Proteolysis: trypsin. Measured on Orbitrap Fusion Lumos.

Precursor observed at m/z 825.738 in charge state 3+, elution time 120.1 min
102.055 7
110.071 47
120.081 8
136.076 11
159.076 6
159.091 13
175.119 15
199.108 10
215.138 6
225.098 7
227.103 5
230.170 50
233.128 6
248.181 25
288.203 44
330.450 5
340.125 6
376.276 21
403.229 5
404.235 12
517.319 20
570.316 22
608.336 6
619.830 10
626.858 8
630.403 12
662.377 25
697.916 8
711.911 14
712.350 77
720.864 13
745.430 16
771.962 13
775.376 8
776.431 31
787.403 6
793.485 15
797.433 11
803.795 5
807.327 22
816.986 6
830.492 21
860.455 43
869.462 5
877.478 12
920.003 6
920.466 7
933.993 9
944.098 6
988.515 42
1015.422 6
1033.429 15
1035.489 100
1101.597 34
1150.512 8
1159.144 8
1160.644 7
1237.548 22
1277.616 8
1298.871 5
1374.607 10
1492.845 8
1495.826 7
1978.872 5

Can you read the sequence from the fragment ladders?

The neutral mass is 2474.192 Da for the 3+ precursor at m/z 825.738.

From the C-terminus, the y series, with water plus one proton (19.018) as its origin:
y1 175.119: +156.101 = R
y2 288.203: +113.084 = L/I
y3 403.229: +115.026 = D
y? 775.376: +372.147 = a gap consistent with W + W
y? 1035.489: +260.113 = a gap that could be L/I + M(+15.99), or P + Y
y? 1150.512: +115.023 = D
y? 1237.548: +87.036 = S
y? 1374.607: +137.059 = H
Subtract the last y ion from the whole peptide (MH+): 1100.59 = a gap of unknown composition

b-ion series, N-terminus onward, starting at 1.007 (a proton):
b2 404.235: +403.228 = a gap consistent with S + S, after taking off the terminal +229.16
b3 517.319: +113.084 = L/I
b4 630.403: +113.084 = L/I
b5 745.430: +115.027 = D
b6 860.455: +115.025 = D
b7 988.515: +128.060 = Q
b8 1101.597: +113.082 = L/I

These steps get as far as [403.228]LLDDQLHSD[260.113][372.147]DLR, leaving the gaps open. Leu and Ile weigh the same, so both are written L.

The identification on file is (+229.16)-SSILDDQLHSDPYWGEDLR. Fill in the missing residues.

- (+229.16)-SS: calculated 403.227, observed 403.228
- PY: calculated 260.116, observed 260.113
- WGE: calculated 372.143, observed 372.147
Its calculated mass is 2474.192 Da, and the precursor gives 2474.192.

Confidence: 99%
Labelled peaks:
102.055	imm. E
110.071	imm. H
136.076	imm. Y
159.091	imm. W
175.119	y1
225.098	int(HS)
230.170	intact tag
288.203	y2
340.125	int(HSD)
403.229	y3
404.235	b2
517.319	b3
619.830	b9++
630.403	b4
712.350	b11-NH3++
720.864	b11++
745.430	b5
775.376	y6
860.455	b6
988.515	b7
1035.489	y8
1101.597	b8
1150.512	y9
1237.548	y10
1374.607	y11